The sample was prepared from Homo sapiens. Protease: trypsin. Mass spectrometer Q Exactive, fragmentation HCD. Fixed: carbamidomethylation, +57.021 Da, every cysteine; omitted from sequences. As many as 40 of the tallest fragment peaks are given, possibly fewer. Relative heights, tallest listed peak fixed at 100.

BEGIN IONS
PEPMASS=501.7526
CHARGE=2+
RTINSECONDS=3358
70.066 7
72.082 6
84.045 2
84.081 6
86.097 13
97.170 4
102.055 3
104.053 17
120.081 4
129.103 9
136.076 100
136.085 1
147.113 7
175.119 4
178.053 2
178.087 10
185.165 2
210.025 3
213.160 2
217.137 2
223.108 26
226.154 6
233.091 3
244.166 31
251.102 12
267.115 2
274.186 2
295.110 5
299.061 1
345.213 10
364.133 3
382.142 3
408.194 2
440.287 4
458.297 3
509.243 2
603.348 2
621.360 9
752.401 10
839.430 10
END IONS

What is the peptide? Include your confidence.
YSMYLTPK [very high, 99%]

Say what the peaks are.
mz,ion
70.07,Imm-P
84.08,Imm-K-NH3
86.10,Imm-L/I
104.05,Imm-M
129.10,y1-H2O
136.08,Imm-Y
147.11,y1
223.11,a2
226.15,y2-H2O
233.09,b2-H2O
244.17,y2
251.10,b2
267.12,internal MY-CO
295.11,internal MY
345.21,y3
364.13,b3-H2O
382.14,b3
408.19,internal MYL
440.29,y4-H2O
458.30,y4
509.24,internal MYLT
603.35,y5-H2O
621.36,y5
752.40,y6
839.43,y7

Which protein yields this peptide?
Tripartite motif-containing protein 29 (TRIM29, Q14134), residues 471 to 478.

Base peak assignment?
m/z 136.076: Imm-Y, the immonium ion of tyrosine.

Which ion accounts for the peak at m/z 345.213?
The identity of the m/z 345.213 peak is y3: the last 3 residues (TPK), charge 1+.